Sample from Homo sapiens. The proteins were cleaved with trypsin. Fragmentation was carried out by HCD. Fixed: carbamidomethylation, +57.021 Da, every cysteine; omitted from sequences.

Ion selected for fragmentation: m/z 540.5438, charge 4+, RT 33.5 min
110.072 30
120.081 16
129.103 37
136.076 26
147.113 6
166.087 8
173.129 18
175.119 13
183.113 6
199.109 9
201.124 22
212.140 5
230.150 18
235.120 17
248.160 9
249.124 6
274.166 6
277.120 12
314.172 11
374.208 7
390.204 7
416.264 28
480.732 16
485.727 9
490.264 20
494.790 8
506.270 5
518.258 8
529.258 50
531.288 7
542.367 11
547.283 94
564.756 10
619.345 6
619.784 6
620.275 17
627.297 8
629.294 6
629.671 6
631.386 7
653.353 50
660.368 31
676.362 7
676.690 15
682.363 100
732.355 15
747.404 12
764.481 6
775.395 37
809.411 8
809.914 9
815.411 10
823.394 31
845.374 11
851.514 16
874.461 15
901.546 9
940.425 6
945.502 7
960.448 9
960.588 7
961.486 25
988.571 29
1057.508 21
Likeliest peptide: LSALRPIVNHPHYEDAGLR isolated at M+1 (90%)
PTMs: none; Formula: C96H152N30O27; Calculated monoisotopic mass: 2157.1443 Da; Explained intensity: 44%; Protein: Protein C-mannosyl-transferase DPY19L1 (DPY19L1, Q2PZI1); Residues: 564-582; Precursor neutral mass: 2158.146 Da (M+1 peak)
Peak annotations: 175.12 (y1), 416.26 (y4), 531.29 (y5), 823.39 (y7), 960.45 (y8), 480.73 (y8++), 1057.51 (y9), 529.26 (y9++), 809.41 (y14++), 629.67 (y16+++), 653.35 (y17+++), 490.26 (y17++++), 682.36 (y18+++), 201.12 (b2), 183.11 (b2-H2O), 173.13 (a2), 235.12 (int HP), 110.07 (imm. H), 136.08 (imm. Y), 809.91 (y14++ 13C)